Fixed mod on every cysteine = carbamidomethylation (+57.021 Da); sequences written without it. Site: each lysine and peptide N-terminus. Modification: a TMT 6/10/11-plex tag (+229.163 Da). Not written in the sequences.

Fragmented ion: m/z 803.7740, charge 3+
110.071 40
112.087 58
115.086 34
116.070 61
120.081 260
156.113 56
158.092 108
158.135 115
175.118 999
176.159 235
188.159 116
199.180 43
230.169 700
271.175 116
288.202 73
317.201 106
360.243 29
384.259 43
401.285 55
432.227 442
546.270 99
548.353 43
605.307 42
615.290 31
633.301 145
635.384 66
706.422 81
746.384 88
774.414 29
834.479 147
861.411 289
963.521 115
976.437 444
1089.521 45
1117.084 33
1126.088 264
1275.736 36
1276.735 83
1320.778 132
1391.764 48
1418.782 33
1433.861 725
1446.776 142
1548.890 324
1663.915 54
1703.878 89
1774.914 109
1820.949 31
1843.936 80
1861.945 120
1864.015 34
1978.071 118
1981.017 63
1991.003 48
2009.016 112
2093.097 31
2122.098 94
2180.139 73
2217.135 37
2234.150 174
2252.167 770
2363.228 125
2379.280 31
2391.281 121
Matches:
- SDNSLDDIKEQASFLIR (99%)
Formula: C99[13C]8H175N25[15N]2O35; Monoisotopic mass: 2408.2953 Da; Error: +2.0 ppm; Share of listed intensity explained: 73%; Species: Nematostella vectensis; Order not fixed by the main ion series: none
Peak assignments: 112.087 [immonium R-NH3], 120.081 [immonium F], 158.092 [y1-NH3], 175.118 [y1], 230.169 [cleaved tag], 271.175 [y2-NH3], 288.202 [y2], 317.201 [b1], 384.259 [y3-NH3], 401.285 [y3], 432.227 [b2], 546.270 [b3], 548.353 [y4], 605.307 [a4], 615.290 [b4-H2O], 633.301 [b4], 635.384 [y5], 706.422 [y6], 746.384 [b5], 834.479 [y7], 861.411 [b6], 963.521 [y8], 976.437 [b7], 1089.521 [b8], 1320.778 [y9], 1418.782 [a9], 1433.861 [y10], 1446.776 [b9], 1548.890 [y11], 1663.915 [y12], 1703.878 [b11], 1774.914 [b12], 1843.936 [b13-H2O], 1861.945 [b13], 1864.015 [y14], 1978.071 [y15], 1981.017 [a14], 1991.003 [b14-H2O], 2009.016 [b14], 2093.097 [y16], 2122.098 [b15]

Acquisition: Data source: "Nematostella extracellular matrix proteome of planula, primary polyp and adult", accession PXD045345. Source organism: Nematostella vectensis. Sample details: material: decellularized mesoglea (extracellular matrix). The protein sample was treated with trypsin for digestion. The spectra were recorded on Q Exactive.